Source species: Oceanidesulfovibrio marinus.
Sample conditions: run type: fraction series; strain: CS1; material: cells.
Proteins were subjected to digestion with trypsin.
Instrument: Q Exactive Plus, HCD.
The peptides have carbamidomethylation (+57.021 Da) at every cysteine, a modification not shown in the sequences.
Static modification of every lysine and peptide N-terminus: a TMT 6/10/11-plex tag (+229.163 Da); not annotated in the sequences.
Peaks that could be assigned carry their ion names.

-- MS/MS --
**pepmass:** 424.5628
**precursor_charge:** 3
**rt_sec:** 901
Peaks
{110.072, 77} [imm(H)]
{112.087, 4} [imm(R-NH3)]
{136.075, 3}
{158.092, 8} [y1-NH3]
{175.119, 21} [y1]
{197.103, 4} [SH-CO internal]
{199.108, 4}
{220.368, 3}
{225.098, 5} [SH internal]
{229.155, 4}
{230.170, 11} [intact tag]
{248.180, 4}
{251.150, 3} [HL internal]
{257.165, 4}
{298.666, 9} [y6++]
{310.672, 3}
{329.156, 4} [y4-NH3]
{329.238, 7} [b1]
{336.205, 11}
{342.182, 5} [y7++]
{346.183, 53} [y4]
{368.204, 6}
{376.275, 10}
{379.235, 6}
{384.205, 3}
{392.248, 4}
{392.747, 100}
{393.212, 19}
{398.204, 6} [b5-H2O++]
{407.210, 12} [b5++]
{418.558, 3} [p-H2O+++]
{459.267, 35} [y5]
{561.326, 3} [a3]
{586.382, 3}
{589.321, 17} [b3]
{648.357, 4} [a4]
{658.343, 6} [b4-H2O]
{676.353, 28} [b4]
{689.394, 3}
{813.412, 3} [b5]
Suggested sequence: VMESHLGGGR, almost certain, 99%
Modifications: only the fixed ones
Elemental formula: C50[13C]4H91N16[15N]O16S
Theoretical neutral mass: 1270.6655 Da
Cleavages seen: 6 of 9
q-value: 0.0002
Observed mass: 1270.667 Da
Order taken from the database: M2-E3